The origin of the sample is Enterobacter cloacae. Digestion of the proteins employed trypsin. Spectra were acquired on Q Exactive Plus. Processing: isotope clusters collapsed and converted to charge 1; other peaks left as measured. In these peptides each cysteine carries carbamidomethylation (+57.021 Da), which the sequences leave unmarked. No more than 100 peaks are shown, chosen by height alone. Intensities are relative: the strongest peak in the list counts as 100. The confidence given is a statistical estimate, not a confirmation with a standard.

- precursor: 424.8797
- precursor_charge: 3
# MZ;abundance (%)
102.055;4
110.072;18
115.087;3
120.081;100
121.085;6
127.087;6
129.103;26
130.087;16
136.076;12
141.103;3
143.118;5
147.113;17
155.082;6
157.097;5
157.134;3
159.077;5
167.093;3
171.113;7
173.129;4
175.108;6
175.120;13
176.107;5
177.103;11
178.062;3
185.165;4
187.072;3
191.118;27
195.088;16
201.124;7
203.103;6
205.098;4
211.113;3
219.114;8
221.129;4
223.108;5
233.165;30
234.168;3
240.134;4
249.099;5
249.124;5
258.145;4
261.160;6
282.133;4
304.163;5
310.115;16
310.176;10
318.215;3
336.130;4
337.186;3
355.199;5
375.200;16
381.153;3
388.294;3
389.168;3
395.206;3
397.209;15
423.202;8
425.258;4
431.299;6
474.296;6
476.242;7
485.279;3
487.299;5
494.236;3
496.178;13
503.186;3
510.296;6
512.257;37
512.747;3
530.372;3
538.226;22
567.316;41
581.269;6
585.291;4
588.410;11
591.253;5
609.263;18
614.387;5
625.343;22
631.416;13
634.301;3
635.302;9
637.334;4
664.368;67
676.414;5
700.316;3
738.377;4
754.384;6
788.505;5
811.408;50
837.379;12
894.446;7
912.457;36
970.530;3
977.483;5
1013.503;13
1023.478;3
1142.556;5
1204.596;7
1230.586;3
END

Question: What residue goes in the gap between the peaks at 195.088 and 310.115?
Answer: The gap amounts to 115.027; the matching residue is aspartate (D) at residue mass 115.027.

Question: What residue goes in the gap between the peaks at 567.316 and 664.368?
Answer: A residue mass of 97.053, that of proline (P), matches the observed gap of 97.052.

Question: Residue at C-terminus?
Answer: Lysine [K].

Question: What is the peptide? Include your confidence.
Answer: GHDIDAPGLSYK
Posterior probability: 0.99

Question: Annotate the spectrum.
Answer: 110.07 Imm-H, 129.10 y1-H2O, 130.09 y1-NH3, 136.08 Imm-Y, 147.11 y1, 167.09 a2, 195.09 b2, 240.13 int. GLS-H2O, 258.15 int. GLS, 310.12 b3, 310.18 y2, 355.20 int. PGLS, 395.21 a4, 397.21 y3, 423.20 b4, 510.30 y4, 538.23 b5, 567.32 y5, 581.27 a6, 591.25 b6-H2O, 609.26 b6, 664.37 y6

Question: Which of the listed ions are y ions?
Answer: y1, y2, y3, y4, y5 and y6.

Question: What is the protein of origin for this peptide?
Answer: DNA topoisomerase 4 subunit A (parC, A0A330G620), residues 515 to 526 (not unique: other genes encoding it, 1).